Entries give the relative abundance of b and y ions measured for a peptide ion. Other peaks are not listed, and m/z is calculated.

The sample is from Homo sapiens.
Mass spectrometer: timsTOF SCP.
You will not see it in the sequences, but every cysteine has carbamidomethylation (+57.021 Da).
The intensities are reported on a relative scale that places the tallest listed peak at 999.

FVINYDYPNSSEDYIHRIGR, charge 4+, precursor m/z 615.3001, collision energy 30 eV
• 232.140 395 <y2>
• 247.144 168 <b2>
• 345.224 856 <y3>
• 360.228 554 <b3>
• 457.770 613 <y7^2+>
• 474.271 453 <b4>
• 501.326 361 <y4>
• 515.283 453 <y8^2+>
• 579.804 361 <y9^2+>
• 623.320 613 <y10^2+>
• 637.334 344 <b5>
• 638.385 336 <y5>
• 666.836 974 <y11^2+>
• 723.858 386 <y12^2+>
• 752.361 395 <b6>
• 772.384 999 <y13^2+>
• 853.916 562 <y14^2+>
• 915.425 403 <b7>
• 992.961 361 <y16^2+>

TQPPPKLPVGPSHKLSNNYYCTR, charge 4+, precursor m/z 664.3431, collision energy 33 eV
• 230.114 999 <b2>
• 276.167 478 <y2>
• 436.197 200 <y3>
• 521.272 61 <b5>
• 599.261 963 <y4>
• 600.343 551 <b12^2+>
• 659.814 388 <y10^2+>
• 728.344 369 <y11^2+>
• 762.324 272 <y5>
• 762.451 369 <b7>
• 771.860 291 <y12^2+>
• 820.386 394 <y13^2+>
• 832.978 357 <b16^2+>
• 848.897 509 <y14^2+>
• 859.504 248 <b8>
• 876.367 279 <y6>
• 898.431 285 <y15^2+>
• 946.957 224 <y16^2+>
• 990.410 460 <y7>
• 1003.499 303 <y17^2+>
• 1067.547 448 <y18^2+>
• 1077.442 279 <y8>
• 1116.073 285 <y19^2+>
• 1190.526 127 <y9>

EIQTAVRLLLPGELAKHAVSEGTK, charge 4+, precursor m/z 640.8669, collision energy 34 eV
• 243.134 429 <b2>
• 248.160 892 <y2>
• 305.182 677 <y3>
• 371.193 405 <b3>
• 399.727 751 <b7^2+>
• 414.714 859 <y8^2+>
• 434.225 743 <y4>
• 472.240 429 <b4>
• 478.762 619 <y9^2+>
• 512.811 413 <b9^2+>
• 514.280 405 <y10^2+>
• 521.257 595 <y5>
• 543.277 454 <b5>
• 570.822 553 <y11^2+>
• 620.325 726 <y6>
• 635.344 586 <y12^2+>
• 663.854 759 <y13^2+>
• 691.362 685 <y7>
• 712.381 999 <y14^2+>
• 767.454 405 <b14^2+>
• 768.923 446 <y15^2+>
• 798.447 157 <b7>
• 825.465 355 <y16^2+>
• 828.421 495 <y8>
• 882.007 330 <y17^2+>
• 911.531 380 <b8>
• 956.516 305 <y9>
• 1024.615 462 <b9>
• 1027.553 413 <y10>
• 1533.900 74 <b14>

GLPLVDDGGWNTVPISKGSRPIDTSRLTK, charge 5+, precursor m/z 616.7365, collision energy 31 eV
• 268.166 616 <b3>
• 480.318 240 <b5>
• 593.849 466 <y10^2+>
• 604.378 421 <y5>
• 665.875 496 <y12^2+>
• 705.425 353 <y6>
• 729.923 436 <y13^2+>
• 767.393 518 <b8>
• 773.439 503 <y14^2+>
• 820.452 225 <y7>
• 824.415 68 <b9>
• 829.981 481 <y15^2+>
• 878.507 999 <y16^2+>
• 1030.589 158 <y9>
• 1035.587 511 <y19^2+>

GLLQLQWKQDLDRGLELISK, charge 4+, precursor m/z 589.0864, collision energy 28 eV
• 234.145 730 <y2>
• 347.229 595 <y3>
• 572.340 741 <y10^2+>
• 589.356 707 <y5>
• 629.854 651 <y11^2+>
• 693.883 853 <y12^2+>
• 757.930 853 <y13^2+>
• 797.939 999 <b13^2+>
• 850.970 359 <y14^2+>

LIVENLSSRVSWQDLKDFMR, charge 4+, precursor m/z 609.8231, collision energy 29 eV
• 227.175 409 <b2>
• 405.221 915 <y6^2+>
• 453.228 650 <y3>
• 526.763 650 <y8^2+>
• 568.255 999 <y4>
• 696.350 722 <y5>
• 790.904 277 <y12^2+>
• 809.434 373 <y6>
• 877.936 686 <y14^2+>
• 924.461 481 <y7>
• 991.499 951 <y16^2+>
• 1056.021 397 <y17^2+>

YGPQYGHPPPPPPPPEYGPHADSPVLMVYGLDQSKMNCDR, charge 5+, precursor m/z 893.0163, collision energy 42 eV
• 402.177 63 <b7^2+>
• 412.181 506 <y6^2+>
• 446.203 386 <b4>
• 450.177 417 <y3>
• 499.230 854 <b9^2+>
• 547.756 999 <b10^2+>
• 564.219 76 <y4>
• 577.240 348 <y9^2+>
• 596.283 70 <b11^2+>
• 609.267 379 <b5>
• 644.809 600 <b12^2+>
• 662.293 240 <y11^2+>
• 666.288 285 <b6>
• 695.260 209 <y5>
• 743.824 443 <y12^2+>
• 790.388 291 <b15^2+>
• 803.347 285 <b7>
• 823.355 120 <y6>
• 900.400 171 <b8>
• 910.387 215 <y7>
• 997.453 272 <b9>
• 1038.446 57 <y8>

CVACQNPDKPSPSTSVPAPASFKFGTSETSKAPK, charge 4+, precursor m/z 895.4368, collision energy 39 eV
• 260.106 777 <b2>
• 315.203 868 <y3>
• 331.143 636 <b3>
• 491.174 192 <b4>
• 530.330 434 <y5>
• 619.233 383 <b5>
• 629.271 878 <b11^2+>
• 721.314 404 <b13^2+>
• 733.276 646 <b6>
• 760.420 565 <y7>
• 771.837 464 <b14^2+>
• 830.328 91 <b7>
• 841.941 626 <y16^2+>
• 847.452 101 <y8>
• 877.460 999 <y17^2+>
• 925.986 484 <y18^2+>
• 975.520 686 <y19^2+>
• 1073.450 464 <b9>
• 1152.589 414 <y11>

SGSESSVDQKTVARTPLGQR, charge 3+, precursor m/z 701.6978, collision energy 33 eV
• 361.135 309 <b4>
• 448.167 66 <b5>
• 473.283 66 <y4>
• 503.228 441 <b10^2+>
• 535.199 272 <b6>
• 549.823 999 <y10^2+>
• 570.336 521 <y5>
• 613.870 309 <y11^2+>
• 671.383 441 <y6>
• 677.899 543 <y12^2+>
• 735.413 272 <y13^2+>
• 749.295 264 <b8>
• 767.379 338 <b15^2+>
• 784.947 132 <y14^2+>
• 828.463 323 <y15^2+>
• 871.979 720 <y16^2+>
• 936.500 140 <y17^2+>
• 980.016 66 <y18^2+>

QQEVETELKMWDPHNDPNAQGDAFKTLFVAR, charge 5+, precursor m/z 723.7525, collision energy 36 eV
• 246.156 250 <y2>
• 257.124 723 <b2>
• 345.224 525 <y3>
• 386.167 297 <b3>
• 417.763 182 <y7^2+>
• 485.235 250 <b4>
• 491.298 437 <y8^2+>
• 492.293 291 <y4>
• 526.816 572 <y9^2+>
• 584.330 437 <y10^2+>
• 605.377 812 <y5>
• 612.840 525 <y11^2+>
• 614.278 234 <b5>
• 676.870 401 <y12^2+>
• 706.425 999 <y6>
• 712.388 239 <y13^2+>
• 715.326 442 <b6>
• 769.410 193 <y14^2+>
• 817.936 541 <y15^2+>
• 834.520 224 <y7>
• 932.471 853 <y17^2+>
• 933.428 291 <b15^2+>
• 957.452 359 <b8>
• 981.588 187 <y8>
• 1049.527 338 <y19^2+>
• 1052.625 250 <y9>
• 1167.652 52 <y10>
• 1224.674 213 <y11>

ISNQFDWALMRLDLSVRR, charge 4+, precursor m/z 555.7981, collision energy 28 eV
• 315.706 999 <y5^2+>
• 430.288 449 <y3>
• 517.320 469 <y4>
• 629.874 540 <y10^2+>
• 665.393 520 <y11^2+>
• 758.432 540 <y12^2+>

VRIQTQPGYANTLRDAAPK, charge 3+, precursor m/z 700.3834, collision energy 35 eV
• 244.166 602 <y2>
• 249.163 461 <b4^2+>
• 315.203 973 <y3>
• 329.188 999 <y6^2+>
• 363.716 704 <b6^2+>
• 493.275 563 <y9^2+>
• 497.319 717 <b4>
• 522.285 935 <b9^2+>
• 528.793 653 <y10^2+>
• 665.349 243 <b12^2+>
• 687.362 474 <y13^2+>
• 726.426 615 <b6>
• 770.452 781 <y7>
• 857.455 768 <b15^2+>
• 871.500 243 <y8>
• 880.500 256 <b8>
• 922.487 282 <y17^2+>
• 928.492 704 <b17^2+>
• 985.543 730 <y9>
• 1043.563 115 <b9>
• 1056.580 128 <y10>

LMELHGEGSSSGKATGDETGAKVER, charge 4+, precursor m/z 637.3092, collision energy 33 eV
• 245.132 286 <b2>
• 304.162 380 <y2>
• 374.174 293 <b3>
• 380.719 999 <y7^2+>
• 403.230 759 <y3>
• 445.241 173 <y8^2+>
• 487.258 386 <b4>
• 502.754 460 <y9^2+>
• 531.265 526 <y10^2+>
• 531.325 533 <y4>
• 581.789 480 <y11^2+>
• 602.362 400 <y5>
• 617.307 559 <y12^2+>
• 624.317 240 <b5>
• 659.383 233 <y6>
• 709.865 340 <y14^2+>
• 760.431 300 <y7>
• 796.897 286 <y16^2+>
• 810.381 293 <b7>
• 867.403 366 <b8>
• 889.474 253 <y8>
• 893.899 426 <b18^2+>
• 954.435 293 <b9>
• 961.956 393 <y20^2+>
• 1030.486 400 <y21^2+>
• 1061.522 373 <y10>